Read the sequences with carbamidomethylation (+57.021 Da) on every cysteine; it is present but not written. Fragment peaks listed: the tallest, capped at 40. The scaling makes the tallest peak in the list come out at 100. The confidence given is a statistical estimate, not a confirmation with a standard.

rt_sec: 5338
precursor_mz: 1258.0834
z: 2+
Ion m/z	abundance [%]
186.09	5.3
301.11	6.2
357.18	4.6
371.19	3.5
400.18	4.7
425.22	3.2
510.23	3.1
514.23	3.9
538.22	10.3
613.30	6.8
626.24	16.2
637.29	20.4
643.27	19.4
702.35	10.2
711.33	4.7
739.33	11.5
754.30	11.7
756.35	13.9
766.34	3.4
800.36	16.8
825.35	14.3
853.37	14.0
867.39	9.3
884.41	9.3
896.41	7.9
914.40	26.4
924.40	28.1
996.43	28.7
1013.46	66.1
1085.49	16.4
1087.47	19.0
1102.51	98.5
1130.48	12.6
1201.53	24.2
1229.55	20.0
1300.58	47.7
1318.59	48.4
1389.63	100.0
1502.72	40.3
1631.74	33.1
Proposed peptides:
1) NADVNELQEIASEPDSTHVYNVA (99%)
Formula: C106H163N29O42
Calculated mass: 2514.1510 Da
Precursor mass error: +0.5 ppm
Cleavages seen: 12 of 22
Protein: Collagen alpha-1(XIV) chain (COL14A1, Q05707)
Taxon: Homo sapiens
Specificity: one end was not made by the enzyme
Fragment ions: 702.35 [y6], 1102.51 [y10], 1318.59 [y12], 1389.63 [y13], 1502.72 [y14], 1631.74 [y15], 186.09 [b2], 301.11 [b3], 400.18 [b4], 514.23 [b5], 643.27 [b6], 756.35 [b7], 884.41 [b8], 1013.46 [b9], 1085.49 [y10-NH3], 1300.58 [y12-H2O], 626.24 [b6-NH3], 739.33 [b7-NH3], 867.39 [b8-NH3], 996.43 [b9-NH3], 357.18 [internal NEL], 371.19 [internal ELQ], 425.22 [internal STHV], 538.22 [internal PDSTH], 637.29 [internal PDSTHV]

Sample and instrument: Sample from Homo sapiens. The study asks whether the tumor extracellular matrix directly educates tumor-associated macrophage phenotypes in ovarian cancer omental metastasis. Patient metastatic tissues were decellularized, and their ECM composition was profiled by ECM-focused proteomics; these profiles were grouped into ECM composition groups and related to disease score and immune cell counts. Monocytes were then cultured on the decellularized tissues. Conditions of this sample: clinical group: ovarian cancer metastasis; extract: ECM enrichment, urea solubilization, trypsin digest. Proteins were digested with trypsin. For these measurements the instrument was Q Exactive.